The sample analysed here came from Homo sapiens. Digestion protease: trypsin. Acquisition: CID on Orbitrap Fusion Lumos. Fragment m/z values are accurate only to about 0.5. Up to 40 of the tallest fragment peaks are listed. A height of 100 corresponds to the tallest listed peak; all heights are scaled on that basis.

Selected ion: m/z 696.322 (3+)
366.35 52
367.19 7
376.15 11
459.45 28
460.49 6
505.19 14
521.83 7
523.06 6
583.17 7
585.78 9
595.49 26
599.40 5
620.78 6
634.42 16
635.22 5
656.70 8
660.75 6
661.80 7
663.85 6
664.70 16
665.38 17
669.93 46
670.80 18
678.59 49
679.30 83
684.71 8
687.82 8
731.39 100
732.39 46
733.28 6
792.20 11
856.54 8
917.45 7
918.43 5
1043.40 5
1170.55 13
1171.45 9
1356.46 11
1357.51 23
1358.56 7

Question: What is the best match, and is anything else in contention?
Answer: {"GHTASESDEQQWPEEK[TMT6plex]": 0.99}

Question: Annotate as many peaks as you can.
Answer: 366.35 is y4 2+, 376.15 is y1, 459.45 is y5 2+, 505.19 is y2, 521.83 is b10 2+, 583.17 is b6, 585.78 is b11 2+, 634.42 is y3, 635.22 is y3 isotope, 669.93 is b12-H2O 2+ or b7, 678.59 is b12 2+, 731.39 is y4, 732.39 is y4 isotope, 792.20 is b14 2+, 856.54 is b15 2+, 917.45 is y5, 1170.55 is b11, 1171.45 is b11 isotope, 1356.46 is b12

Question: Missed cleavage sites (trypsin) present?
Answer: None.